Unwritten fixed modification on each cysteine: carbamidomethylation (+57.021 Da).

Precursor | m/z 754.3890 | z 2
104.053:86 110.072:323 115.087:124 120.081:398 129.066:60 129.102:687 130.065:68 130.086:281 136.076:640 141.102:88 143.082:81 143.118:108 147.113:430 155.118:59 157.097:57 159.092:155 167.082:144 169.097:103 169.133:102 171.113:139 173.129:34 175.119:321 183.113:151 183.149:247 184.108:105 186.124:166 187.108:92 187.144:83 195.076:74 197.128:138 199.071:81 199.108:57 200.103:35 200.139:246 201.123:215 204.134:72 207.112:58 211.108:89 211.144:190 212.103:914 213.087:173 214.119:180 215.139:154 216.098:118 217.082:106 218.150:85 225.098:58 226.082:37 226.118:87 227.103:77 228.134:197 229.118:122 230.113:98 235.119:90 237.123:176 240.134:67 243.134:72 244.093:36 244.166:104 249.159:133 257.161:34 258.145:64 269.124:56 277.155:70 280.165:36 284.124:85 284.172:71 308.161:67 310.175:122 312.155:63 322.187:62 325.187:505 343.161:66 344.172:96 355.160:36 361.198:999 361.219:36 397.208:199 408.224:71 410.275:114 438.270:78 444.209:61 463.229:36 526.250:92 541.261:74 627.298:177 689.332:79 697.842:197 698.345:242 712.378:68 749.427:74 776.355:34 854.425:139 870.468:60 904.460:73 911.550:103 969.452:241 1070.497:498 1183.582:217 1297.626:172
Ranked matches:
1. LPNLTDVQTESYK (prob. 99%)
Intensity explained: 38%; Cleavages seen: 11 of 12; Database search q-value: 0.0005; Neutral mass: 1506.763 Da; Residues whose order the peaks leave open: V7-Q8
Matched peaks: 129.102 is y1-H2O; 136.076 is Y immonium; 325.187 is b3; 1070.497 is y9; 147.113 is y1; 130.086 is y1-NH3; 183.149 is a2; 698.345 is y12++ M+1; 969.452 is y8; 1183.582 is y10; 397.208 is y3; 697.842 is y12++; 211.144 is b2; 627.298 is y5; 1297.626 is y11; 854.425 is y7; 310.175 is y2; 410.275 is a4; 526.250 is y4; 689.332 is y12-NH3++; 438.270 is b4; 541.261 is internal PNLTD; 308.161 is b3-NH3; 343.161 is internal DVQ; 444.209 is internal NLTD

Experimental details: The proteins had been digested by trypsin. Peptides were fragmented with HCD and the spectra were recorded on Q Exactive.